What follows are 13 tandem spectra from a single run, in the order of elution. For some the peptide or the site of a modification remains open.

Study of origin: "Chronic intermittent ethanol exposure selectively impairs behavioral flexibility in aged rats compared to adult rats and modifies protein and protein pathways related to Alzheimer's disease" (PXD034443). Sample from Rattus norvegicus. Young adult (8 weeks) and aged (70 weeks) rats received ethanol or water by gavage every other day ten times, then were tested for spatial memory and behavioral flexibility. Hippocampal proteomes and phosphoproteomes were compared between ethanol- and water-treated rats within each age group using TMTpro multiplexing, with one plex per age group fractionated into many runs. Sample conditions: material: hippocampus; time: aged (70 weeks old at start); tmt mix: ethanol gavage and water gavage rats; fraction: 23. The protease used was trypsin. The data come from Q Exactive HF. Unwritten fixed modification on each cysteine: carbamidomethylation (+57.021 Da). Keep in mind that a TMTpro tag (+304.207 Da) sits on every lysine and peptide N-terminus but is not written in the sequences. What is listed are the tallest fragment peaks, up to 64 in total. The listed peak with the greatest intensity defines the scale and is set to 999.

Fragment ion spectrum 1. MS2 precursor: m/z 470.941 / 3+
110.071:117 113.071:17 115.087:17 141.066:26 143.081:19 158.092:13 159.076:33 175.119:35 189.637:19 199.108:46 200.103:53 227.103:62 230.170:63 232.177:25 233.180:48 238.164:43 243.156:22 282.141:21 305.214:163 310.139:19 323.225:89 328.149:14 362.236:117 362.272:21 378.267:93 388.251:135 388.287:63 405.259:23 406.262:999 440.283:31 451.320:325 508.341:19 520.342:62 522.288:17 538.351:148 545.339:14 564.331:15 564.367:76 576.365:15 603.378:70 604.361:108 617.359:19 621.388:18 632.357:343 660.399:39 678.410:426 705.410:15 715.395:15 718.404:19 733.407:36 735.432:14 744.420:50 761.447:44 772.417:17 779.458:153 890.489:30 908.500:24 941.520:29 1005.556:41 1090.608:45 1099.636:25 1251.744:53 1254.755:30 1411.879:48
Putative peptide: TPETGT[-18.0106]SK (prob. 85%)
PTMs: dehydration on T6; Theoretical neutral mass: 1409.8011 Da; Share of listed intensity explained: 70%; Protein: Amino acid transporter (Slc1a4, A6JQ21)
Labelled peaks: int GT[-18.0106]-CO = 113.07, int GT[-18.0106] = 141.07, int TG = 159.08, int PE-CO = 199.11, int PE = 227.10, cleaved tag = 305.21, int PET-H2O = 310.14, int PET = 328.15, a1 = 378.27, b1 = 406.26, y1 = 451.32, y2-H2O = 520.34, y2 = 538.35, y3-H2O = 603.38, a3 = 604.36, y3 = 621.39, b3 = 632.36, y4-H2O = 660.40, y4 = 678.41, a4 = 705.41, b4-H2O = 715.40, b4 = 733.41, y5-H2O = 761.45, b5-H2O = 772.42, y5 = 779.46, y6-H2O = 890.49, y6 = 908.50, y7 = 1005.56

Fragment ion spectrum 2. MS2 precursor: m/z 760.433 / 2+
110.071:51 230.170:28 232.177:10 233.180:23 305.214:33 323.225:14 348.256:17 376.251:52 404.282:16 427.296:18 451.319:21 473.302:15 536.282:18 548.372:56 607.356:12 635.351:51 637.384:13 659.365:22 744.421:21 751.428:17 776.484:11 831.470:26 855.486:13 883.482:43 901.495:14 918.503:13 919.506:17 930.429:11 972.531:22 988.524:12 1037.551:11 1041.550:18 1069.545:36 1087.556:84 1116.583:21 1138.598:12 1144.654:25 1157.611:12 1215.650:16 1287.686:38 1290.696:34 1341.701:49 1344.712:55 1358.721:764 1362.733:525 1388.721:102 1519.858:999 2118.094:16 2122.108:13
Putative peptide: VQSLEGEK, carrying a sodium ion in place of a proton (+21.982 Da) at an undetermined site (prob. 40%)
Labelled peaks: cleaved tag = 305.21, b1 = 404.28, y1 = 451.32, y3 = 659.37, precursor-H2O²⁺ = 751.43, y5-H2O = 883.48, y5 = 901.50, y6 = 988.52, a7 = 1041.55, b7 = 1069.55, y7 = 1116.58, precursor = 1519.86

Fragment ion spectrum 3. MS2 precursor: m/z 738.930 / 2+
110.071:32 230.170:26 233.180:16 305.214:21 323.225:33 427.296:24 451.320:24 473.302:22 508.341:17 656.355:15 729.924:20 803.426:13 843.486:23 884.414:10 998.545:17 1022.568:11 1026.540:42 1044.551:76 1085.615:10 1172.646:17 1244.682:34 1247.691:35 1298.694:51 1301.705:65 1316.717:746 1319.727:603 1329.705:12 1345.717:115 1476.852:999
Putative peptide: SIEQLEK, carrying a sodium ion in place of a proton (+21.982 Da) at an undetermined site (prob. 40%)
Labelled peaks: cleaved tag = 305.21, y1 = 451.32, precursor-H2O²⁺ = 729.92, y4 = 843.49, a6 = 998.55, b6 = 1026.54, y6 = 1085.62, precursor = 1476.85

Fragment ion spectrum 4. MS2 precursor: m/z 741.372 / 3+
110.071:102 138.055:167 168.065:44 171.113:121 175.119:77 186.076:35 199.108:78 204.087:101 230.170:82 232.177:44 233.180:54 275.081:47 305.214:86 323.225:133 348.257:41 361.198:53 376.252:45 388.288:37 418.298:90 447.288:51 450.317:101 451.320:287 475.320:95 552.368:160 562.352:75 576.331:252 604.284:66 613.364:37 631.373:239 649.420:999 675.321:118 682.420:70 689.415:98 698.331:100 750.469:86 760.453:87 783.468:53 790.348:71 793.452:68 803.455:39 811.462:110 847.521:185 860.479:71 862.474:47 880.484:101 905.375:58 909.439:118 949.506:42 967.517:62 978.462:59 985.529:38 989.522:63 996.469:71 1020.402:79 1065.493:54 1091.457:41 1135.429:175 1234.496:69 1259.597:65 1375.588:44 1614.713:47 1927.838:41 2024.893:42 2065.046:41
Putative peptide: LGSS[+79.9663]PTSSCNPTPTK (prob. 98%)
PTMs: phosphorylation on S4; Theoretical neutral mass: 2221.0947 Da; Share of listed intensity explained: 40%; Protein: Sperm antigen with calponin homology and coiled-coil domains 1 (Specc1, A0A0G2K5D7)
Labelled peaks: cleaved tag = 305.21, b1 = 418.30, y1 = 451.32, b2 = 475.32, y2 = 552.37, b3 = 562.35, b4-H3PO4 = 631.37, y3 = 649.42, y4 = 750.47, y5 = 847.52, b6-H2O = 909.44, b7-H2O = 996.47, b10 = 1375.59

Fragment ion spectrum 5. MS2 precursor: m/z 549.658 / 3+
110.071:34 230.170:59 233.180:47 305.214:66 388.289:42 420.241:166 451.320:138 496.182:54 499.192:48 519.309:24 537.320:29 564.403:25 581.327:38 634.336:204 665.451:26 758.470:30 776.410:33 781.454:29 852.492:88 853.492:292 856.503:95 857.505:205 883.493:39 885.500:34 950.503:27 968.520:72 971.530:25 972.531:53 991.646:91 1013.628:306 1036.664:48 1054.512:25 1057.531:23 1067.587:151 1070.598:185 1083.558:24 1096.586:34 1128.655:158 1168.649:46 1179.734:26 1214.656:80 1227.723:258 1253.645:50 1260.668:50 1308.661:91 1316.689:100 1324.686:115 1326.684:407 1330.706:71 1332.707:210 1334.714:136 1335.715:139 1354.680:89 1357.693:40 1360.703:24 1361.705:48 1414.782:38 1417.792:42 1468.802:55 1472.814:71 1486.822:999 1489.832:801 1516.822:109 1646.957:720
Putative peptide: no peptide assigned

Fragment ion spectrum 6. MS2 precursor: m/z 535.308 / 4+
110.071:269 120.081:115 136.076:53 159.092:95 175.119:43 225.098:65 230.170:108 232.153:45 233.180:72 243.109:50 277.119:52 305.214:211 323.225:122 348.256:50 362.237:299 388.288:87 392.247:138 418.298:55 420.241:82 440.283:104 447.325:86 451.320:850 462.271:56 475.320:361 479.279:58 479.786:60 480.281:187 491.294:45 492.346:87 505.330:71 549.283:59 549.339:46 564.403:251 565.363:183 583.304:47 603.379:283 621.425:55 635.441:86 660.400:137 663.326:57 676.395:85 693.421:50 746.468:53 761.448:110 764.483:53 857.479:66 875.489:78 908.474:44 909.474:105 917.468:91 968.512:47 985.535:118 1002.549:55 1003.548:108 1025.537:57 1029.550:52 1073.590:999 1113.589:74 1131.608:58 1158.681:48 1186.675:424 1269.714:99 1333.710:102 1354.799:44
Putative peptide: GLQGTNQQLEEALK via the M+1 peak (prob. 99%)
PTMs: only the fixed ones; Theoretical neutral mass: 2136.2036 Da; Share of listed intensity explained: 40%
Labelled peaks: cleaved tag = 305.21, b1 = 362.24, a2 = 447.33, y1 = 451.32, b2 = 475.32, y2 = 564.40, b3 = 603.38, y3 = 635.44, b4 = 660.40, y4-H2O = 746.47, b5 = 761.45, y4 = 764.48, b6-H2O = 857.48, b6 = 875.49, b7-H2O = 985.54, b7 = 1003.55, b8-H2O = 1113.59, b8 = 1131.61

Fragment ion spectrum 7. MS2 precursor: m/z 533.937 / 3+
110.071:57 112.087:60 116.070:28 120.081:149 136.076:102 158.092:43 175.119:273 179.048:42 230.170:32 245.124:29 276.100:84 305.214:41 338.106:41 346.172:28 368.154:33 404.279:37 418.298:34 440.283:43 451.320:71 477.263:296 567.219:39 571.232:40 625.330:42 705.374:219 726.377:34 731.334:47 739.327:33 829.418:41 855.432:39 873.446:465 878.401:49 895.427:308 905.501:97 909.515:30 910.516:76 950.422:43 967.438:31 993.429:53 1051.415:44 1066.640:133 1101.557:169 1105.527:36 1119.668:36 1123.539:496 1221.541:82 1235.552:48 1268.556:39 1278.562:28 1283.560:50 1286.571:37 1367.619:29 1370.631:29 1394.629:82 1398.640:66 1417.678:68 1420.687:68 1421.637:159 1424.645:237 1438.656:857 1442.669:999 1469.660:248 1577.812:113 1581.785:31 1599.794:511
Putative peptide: GDLDFTYVTSR with a sodium ion in place of a proton (+21.982 Da); the site is not settled (prob. 90%)
Protein: Auxilin (Dnajc6, A0A8I6AMT9)
Labelled peaks: imm R-NH3 = 112.09, imm F = 120.08, imm Y = 136.08, y1-NH3 = 158.09, y1 = 175.12, y2-NH3 = 245.12, cleaved tag = 305.21, y3-NH3 = 346.17, b2 = 477.26, y5 = 625.33, y6 = 726.38, y7-H2O = 855.43, y7 = 873.45, y8-NH3 = 993.43, y9-H2O = 1105.53, y9 = 1123.54, y10-NH3 = 1221.54, precursor = 1599.79

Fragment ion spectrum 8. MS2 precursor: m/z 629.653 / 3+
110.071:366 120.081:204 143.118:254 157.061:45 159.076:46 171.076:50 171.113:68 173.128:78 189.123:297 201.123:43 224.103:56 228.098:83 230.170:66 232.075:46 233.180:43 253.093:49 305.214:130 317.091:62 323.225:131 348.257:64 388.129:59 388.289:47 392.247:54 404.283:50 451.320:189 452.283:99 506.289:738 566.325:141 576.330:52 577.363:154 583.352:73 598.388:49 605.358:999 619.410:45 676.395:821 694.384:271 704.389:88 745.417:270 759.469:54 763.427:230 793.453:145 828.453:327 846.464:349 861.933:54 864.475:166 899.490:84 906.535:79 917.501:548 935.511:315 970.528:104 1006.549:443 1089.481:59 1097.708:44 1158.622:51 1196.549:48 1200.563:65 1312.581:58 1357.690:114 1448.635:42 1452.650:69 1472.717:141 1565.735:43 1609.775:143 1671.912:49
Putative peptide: SNVASTAACSSASSLGL (prob. 99%)
PTMs: only the fixed ones; Theoretical neutral mass: 1885.9376 Da; Share of listed intensity explained: 57%; Protein: Alpha-internexin (Ina, P23565)
Labelled peaks: int AS = 159.08, y2-H2O = 171.11, int SL-CO = 173.13, y2 = 189.12, int SL = 201.12, int AC = 232.08, cleaved tag = 305.21, b1 = 392.25, b2 = 506.29, a3 = 577.36, b3 = 605.36, b4 = 676.40, b5-H2O = 745.42, b5 = 763.43, b6-H2O = 846.46, b6 = 864.48, b7-H2O = 917.50, b7 = 935.51, b8 = 1006.55

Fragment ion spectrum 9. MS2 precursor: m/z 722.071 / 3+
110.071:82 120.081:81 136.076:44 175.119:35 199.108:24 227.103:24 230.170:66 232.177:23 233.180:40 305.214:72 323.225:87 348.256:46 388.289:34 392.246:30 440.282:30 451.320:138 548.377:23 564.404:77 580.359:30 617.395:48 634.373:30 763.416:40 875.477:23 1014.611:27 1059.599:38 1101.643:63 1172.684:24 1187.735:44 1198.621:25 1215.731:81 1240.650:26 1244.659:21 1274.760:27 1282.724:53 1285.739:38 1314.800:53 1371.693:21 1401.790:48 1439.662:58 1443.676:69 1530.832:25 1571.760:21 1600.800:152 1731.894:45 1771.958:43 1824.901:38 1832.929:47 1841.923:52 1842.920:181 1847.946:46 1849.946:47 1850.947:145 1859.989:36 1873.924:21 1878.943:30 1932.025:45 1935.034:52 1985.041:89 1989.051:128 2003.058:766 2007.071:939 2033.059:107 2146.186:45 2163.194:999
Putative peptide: SLEETQLALSSDLK plus a sodium ion in place of a proton (+21.982 Da), site not determined (prob. 40%)
Labelled peaks: cleaved tag = 305.21, b1 = 392.25, y1 = 451.32, y2 = 564.40, b3 = 634.37, b4 = 763.42, y5 = 875.48, y7 = 1059.60, y8 = 1172.68, y9-H2O = 1282.72, y10 = 1401.79, y11 = 1530.83, b12 = 1600.80

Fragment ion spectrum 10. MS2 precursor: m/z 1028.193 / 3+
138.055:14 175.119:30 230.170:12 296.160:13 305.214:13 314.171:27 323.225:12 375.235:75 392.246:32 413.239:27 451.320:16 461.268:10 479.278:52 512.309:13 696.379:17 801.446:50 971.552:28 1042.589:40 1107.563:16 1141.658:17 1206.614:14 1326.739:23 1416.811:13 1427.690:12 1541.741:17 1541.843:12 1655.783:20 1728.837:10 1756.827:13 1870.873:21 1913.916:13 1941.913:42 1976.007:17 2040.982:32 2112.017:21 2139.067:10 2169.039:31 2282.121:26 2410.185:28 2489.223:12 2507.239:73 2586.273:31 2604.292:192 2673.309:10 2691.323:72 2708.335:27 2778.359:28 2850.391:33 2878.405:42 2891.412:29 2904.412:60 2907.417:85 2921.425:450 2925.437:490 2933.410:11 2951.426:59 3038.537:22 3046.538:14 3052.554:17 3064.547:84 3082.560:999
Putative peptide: SSPPPSSYPSVENTGGAVAGLPLTDLSR + a sodium ion in place of a proton (+21.982 Da) (site open) (prob. 90%)
Protein: NADH:ubiquinone oxidoreductase subunit V3 (Ndufv3, G3V644)
Labelled peaks: y1 = 175.12, y5²⁺ = 296.16, cleaved tag = 305.21, y3 = 375.24, b1 = 392.25, b2-H2O = 461.27, b2 = 479.28, y7 = 801.45, y9 = 971.55, y10 = 1042.59, b8 = 1107.56, y11 = 1141.66, y14 = 1326.74, b12 = 1541.74, b13 = 1655.78, a14 = 1728.84, b14 = 1756.83, b16 = 1870.87, a17 = 1913.92, b17 = 1941.91, y20 = 1976.01, b18 = 2040.98, b19 = 2112.02, y21 = 2139.07, b20 = 2169.04, b21 = 2282.12, y24 = 2410.19, y25-H2O = 2489.22, y25 = 2507.24, y26-H2O = 2586.27, y26 = 2604.29, y27-H2O = 2673.31, y27 = 2691.32, b25 = 2708.34, b27-NH3 = 2891.41, precursor = 3082.56

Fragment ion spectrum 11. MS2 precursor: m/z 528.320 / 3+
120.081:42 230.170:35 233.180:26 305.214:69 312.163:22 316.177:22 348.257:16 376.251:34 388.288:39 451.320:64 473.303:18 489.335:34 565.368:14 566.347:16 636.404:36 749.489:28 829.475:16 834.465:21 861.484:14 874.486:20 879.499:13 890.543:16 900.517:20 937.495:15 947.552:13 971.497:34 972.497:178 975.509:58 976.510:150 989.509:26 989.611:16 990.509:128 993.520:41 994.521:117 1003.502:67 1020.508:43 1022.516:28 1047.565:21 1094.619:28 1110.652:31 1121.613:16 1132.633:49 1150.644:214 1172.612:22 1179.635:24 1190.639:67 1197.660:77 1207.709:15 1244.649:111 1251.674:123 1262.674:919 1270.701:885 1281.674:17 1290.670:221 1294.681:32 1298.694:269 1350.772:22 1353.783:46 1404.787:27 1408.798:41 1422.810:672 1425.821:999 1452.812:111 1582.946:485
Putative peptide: AIFLFVDK with a sodium ion in place of a proton (+21.982 Da) (unlocalised) (prob. 40%)
Labelled peaks: imm F = 120.08, cleaved tag = 305.21, a1 = 348.26, b1 = 376.25, y1 = 451.32, b2 = 489.34, b3 = 636.40, b4 = 749.49, y4 = 834.47, y5 = 947.55, y6 = 1094.62, b7 = 1132.63, y7 = 1207.71, precursor = 1582.95

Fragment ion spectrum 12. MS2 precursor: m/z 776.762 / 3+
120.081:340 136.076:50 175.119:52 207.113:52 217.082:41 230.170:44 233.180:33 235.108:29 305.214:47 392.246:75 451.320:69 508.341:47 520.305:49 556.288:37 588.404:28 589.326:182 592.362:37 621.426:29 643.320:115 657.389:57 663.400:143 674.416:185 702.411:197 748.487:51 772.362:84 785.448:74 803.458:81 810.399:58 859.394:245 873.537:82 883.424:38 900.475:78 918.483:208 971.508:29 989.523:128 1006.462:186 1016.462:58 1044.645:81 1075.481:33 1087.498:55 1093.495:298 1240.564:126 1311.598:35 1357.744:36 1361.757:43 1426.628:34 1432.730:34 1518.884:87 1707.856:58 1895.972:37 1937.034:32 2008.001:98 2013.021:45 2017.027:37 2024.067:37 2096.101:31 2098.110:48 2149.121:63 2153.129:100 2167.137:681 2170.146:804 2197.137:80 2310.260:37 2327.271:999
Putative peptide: no confident match

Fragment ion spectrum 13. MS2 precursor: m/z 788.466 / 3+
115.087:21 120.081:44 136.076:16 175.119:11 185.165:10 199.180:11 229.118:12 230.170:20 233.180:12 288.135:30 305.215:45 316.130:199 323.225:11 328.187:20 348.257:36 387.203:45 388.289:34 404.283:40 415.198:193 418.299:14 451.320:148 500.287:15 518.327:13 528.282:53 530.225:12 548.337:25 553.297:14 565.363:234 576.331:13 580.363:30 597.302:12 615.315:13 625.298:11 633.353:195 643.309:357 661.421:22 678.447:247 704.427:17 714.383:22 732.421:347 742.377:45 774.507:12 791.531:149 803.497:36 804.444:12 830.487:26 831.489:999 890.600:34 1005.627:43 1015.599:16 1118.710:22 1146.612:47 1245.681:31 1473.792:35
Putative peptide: VNDVVPW[+31.9898]VLDVILNK (prob. 90%)
PTMs: dioxidation on W7; Theoretical neutral mass: 2362.3757 Da; Share of listed intensity explained: 88%
Labelled peaks: int LD = 229.12, int PW[+31.9898]-CO = 288.14, cleaved tag = 305.22, int PW[+31.9898] = 316.13, int VLD = 328.19, b1 = 404.28, int VPW[+31.9898] = 415.20, y1 = 451.32, b2 = 518.33, int PW[+31.9898]VL = 528.28, y2-NH3 = 548.34, y2 = 565.36, b3 = 633.35, int PW[+31.9898]VLD = 643.31, y3-NH3 = 661.42, y3 = 678.45, a4 = 704.43, b4 = 732.42, int PW[+31.9898]VLDV = 742.38, y4-NH3 = 774.51, y4 = 791.53, a5 = 803.50, b5 = 831.49, y5 = 890.60, y6 = 1005.63, y7 = 1118.71, b7 = 1146.61, b8 = 1245.68, b10 = 1473.79